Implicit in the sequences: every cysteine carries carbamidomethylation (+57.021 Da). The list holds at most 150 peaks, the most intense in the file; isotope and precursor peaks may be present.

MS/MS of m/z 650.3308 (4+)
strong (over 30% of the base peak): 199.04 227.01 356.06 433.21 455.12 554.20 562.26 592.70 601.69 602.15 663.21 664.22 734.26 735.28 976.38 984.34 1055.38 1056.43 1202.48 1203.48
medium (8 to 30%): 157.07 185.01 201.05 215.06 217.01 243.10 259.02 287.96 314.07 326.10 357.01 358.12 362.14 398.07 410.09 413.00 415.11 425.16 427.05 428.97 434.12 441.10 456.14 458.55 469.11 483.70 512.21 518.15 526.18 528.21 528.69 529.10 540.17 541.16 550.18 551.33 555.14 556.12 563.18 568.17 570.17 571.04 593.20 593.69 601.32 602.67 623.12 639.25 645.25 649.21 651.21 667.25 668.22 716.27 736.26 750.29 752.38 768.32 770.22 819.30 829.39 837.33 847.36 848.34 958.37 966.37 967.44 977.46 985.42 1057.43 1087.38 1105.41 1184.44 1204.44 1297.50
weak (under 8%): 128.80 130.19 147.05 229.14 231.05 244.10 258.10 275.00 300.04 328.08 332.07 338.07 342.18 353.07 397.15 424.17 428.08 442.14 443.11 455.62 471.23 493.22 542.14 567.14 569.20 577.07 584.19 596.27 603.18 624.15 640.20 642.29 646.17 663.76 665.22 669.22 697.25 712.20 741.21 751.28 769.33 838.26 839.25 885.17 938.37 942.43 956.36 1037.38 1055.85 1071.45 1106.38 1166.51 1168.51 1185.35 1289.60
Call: VPEEVITSEALEVPEELATEASQK [firm]
Mods: none
Calculated mass: 2597.2960 Da
Error: -0.7 ppm
Observed mass: 2597.294 Da
Peak labels:
- y1, 147.05
- y4(2+), 217.01
- y2, 275.00
- b3, 326.10
- y6(2+), 332.07
- y3, 362.14
- y4-18, 415.11
- y8(2+), 424.17
- y4, 433.21
- y4+i, 434.12
- b4, 455.12
- a5, 526.18
- b5, 554.20
- b5+i, 555.14
- y5, 562.26
- y5+i, 563.18
- y11(2+), 601.69
- a6, 639.25
- y6-18, 645.25
- y6, 663.21
- b6, 667.25
- b6+i, 668.22
- y7-18 or y13(2+), 716.27
- y7, 734.26
- y7+i, 735.28
- b7-18, 750.29
- b7-18+i, 751.28
- b7, 768.32
- b7+i, 769.33
- y8-18, 829.39
- b8-18, 837.33
- b8-18+i, 838.26
- y8, 847.36
- y8+i, 848.34
- a9, 956.36
- y9-18, 958.37
- y18(2+) or b9-18, 966.37
- y9, 976.38
- y9+i, 977.46
- b9, 984.34
- b9+i, 985.42
- b10-18, 1037.38
- b10, 1055.38
- y10-18, 1087.38
- y10, 1105.41
- y10+i, 1106.38
- b11, 1168.51
- y11-18, 1184.44
- y11-18+i, 1185.35
- y11, 1202.48
- b12, 1297.50

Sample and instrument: Sample: Trichodesmium erythraeum IMS101. Recorded for this sample: strain: IMS101. Peptides were produced with trypsin as the protease. Data were collected on Orbitrap Fusion. Fragments were measured at unit resolution, so match them within 0.5 m/z.